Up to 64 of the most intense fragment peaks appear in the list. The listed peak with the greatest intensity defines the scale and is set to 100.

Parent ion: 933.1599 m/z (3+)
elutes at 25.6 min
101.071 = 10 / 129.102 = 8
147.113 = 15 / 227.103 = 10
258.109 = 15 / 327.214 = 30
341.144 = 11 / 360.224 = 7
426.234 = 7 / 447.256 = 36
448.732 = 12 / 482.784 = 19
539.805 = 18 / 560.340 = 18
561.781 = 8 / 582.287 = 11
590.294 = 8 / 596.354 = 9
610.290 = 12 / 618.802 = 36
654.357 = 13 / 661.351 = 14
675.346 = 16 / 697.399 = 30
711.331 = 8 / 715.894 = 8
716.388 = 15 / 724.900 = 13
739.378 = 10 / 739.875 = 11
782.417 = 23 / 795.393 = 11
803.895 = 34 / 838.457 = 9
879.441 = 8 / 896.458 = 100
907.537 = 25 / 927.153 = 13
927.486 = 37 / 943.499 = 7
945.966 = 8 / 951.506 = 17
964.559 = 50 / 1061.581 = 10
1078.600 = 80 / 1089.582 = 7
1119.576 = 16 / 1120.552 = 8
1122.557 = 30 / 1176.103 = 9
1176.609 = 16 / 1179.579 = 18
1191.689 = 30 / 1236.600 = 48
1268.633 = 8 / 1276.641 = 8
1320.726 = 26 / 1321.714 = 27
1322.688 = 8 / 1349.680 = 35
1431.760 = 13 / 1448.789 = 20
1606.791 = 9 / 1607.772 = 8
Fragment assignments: y1 +K at 147.113, y3 +NV at 360.224, y4 +S at 447.256, y5 +I at 560.340, y6 +H at 697.399, y8 +PI at 907.537, y9 +G at 964.559, y9^2+ at 482.784, y10 +N at 1078.600, y10^2+ at 539.805, y11 +I at 1191.689, y11^2+ at 596.354, y12 +E at 1320.726, y13 +Q at 1448.789, y13^2+ at 724.900, y16^2+ +GGI at 838.457, y18^2+ +PE at 951.506, b3 +AVR at 327.214, b6 +PTE at 654.357, b7 +Q at 782.417, b8 +N at 896.458, b8^2+ at 448.732, b10 +PE at 1122.557, b10^2+ at 561.781, b11 +G at 1179.579, b11^2+ at 590.294, b12 +G at 1236.600, b12^2+ at 618.802, b13 +I at 1349.680, b13^2+ at 675.346, b14^2+ +Q at 739.378, b15 +E at 1606.791, b15^2+ at 803.895, b18^2+ +ING at 945.966, b21^2+ +PIH at 1119.576, b22^2+ +I at 1176.103, b24^2+ +SN at 1276.641, y1-H2O at 129.102, y10-NH3 at 1061.581, y13-NH3 at 1431.760, y13-H2O^2+ at 715.894, y13-NH3^2+ at 716.388, b8-NH3 at 879.441, b12-NH3^2+ at 610.290, prec-H2O^3+ at 927.153, prec-NH3^3+ at 927.486, PE internal at 227.103, EQ internal at 258.109, NPE internal at 341.144, PEGGIQ internal at 582.287, imm(Q) at 101.071, b14^2+ isotope at 739.875, b22^2+ isotope at 1176.609
Leading candidate: AVRPTEQNPEGGIQEINGPIHISNVK
Certainty: 99%
PTMs: none
Error: +2.1 ppm
Matched intensity: 91%
Bond coverage: 19 of 25
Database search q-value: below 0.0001
Protein: Large ribosomal subunit protein uL24 (rplX, B2UQM2)
Location: 47-72
Species: Akkermansia muciniphila
Order not shown by the fragments: A1-R3, P4-E6, P9-E10, P19-I20

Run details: The sample material stems from Akkermansia muciniphila ATCC BAA-835. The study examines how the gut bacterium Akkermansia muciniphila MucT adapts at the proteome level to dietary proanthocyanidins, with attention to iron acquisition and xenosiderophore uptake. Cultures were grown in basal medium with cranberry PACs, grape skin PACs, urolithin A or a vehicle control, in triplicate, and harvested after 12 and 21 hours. Experimental condition: strain: MucT (ATCC BAA-835); material: cells; medium: basal medium; treatment: vehicle control; time: 12 h. Peptides were generated by digestion with trypsin. Mass spectrometer: Orbitrap Exploris 480. Fragmentation method: HCD.